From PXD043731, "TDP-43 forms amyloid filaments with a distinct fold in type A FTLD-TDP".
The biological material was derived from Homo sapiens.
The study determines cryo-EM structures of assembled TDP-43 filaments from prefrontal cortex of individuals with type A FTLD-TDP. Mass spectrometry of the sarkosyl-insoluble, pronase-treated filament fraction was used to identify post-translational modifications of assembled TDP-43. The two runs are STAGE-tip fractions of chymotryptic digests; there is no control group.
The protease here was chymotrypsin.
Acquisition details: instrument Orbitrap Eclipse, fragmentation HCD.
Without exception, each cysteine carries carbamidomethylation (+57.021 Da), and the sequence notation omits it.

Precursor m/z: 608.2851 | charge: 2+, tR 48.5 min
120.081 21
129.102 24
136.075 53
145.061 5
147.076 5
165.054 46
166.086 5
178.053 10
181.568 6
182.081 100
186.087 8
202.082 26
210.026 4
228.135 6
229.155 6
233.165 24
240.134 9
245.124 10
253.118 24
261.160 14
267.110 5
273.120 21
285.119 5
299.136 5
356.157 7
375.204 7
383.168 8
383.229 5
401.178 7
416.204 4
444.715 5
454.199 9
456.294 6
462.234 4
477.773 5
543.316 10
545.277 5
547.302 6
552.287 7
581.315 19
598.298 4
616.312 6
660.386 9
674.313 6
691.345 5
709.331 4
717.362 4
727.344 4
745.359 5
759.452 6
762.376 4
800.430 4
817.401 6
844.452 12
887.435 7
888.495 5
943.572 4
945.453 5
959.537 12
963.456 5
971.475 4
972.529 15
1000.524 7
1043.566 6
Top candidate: FLNSTAGASGGAY - 99%
PTMs: none
Elemental formula: C53H78N14O19
Monoisotopic mass: 1214.5568 Da
Precursor mass error: -0.9 ppm
Bonds covered: 7 of 12
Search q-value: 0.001
Precursor neutral mass: 1214.556 Da
Order taken from the database: F1-L2, T5-G7, S9-G11
Assigned peaks:
120.081  F immonium
136.075  Y immonium
145.061  int SG
182.081  y1
186.087  int GGA
202.082  int NS
228.135  int LN
233.165  a2
253.118  y2
261.160  b2
273.120  int GASG
375.204  b3
454.199  y5
462.234  b4
545.277  b5-18
616.312  b6-18
674.313  b7-17
691.345  b7
745.359  b8-17
762.376  b8
945.453  b11-18
963.456  b11